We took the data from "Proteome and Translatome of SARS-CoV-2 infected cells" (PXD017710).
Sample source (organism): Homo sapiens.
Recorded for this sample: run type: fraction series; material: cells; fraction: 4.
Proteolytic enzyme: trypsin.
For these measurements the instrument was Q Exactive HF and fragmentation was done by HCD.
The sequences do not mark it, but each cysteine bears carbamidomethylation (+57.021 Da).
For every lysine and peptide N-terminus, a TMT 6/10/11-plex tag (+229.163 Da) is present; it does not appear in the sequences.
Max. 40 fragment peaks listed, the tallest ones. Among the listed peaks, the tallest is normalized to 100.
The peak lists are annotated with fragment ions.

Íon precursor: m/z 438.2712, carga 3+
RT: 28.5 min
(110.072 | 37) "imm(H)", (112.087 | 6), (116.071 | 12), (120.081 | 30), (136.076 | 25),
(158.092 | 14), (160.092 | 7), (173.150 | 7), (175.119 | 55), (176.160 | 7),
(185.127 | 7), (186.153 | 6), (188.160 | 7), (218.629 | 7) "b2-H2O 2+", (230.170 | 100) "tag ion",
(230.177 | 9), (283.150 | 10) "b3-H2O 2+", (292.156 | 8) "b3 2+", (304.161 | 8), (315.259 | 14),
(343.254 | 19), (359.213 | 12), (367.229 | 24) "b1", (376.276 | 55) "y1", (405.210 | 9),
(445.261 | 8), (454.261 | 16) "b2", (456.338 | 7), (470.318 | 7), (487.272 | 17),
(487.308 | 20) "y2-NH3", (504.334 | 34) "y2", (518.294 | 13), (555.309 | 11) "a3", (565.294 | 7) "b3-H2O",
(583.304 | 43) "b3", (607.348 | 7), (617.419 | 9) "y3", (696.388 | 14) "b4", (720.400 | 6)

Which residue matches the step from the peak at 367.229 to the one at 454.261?
Gap 87.032: serine (S), residue mass 87.032.

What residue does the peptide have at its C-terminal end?
K, that is, lysine.

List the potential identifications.
1. HSELLQK [0.99]

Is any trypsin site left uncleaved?
None were missed.

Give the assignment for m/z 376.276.
The peak at m/z 376.276 comes from y1, that is, the last residue (K), charge 1+.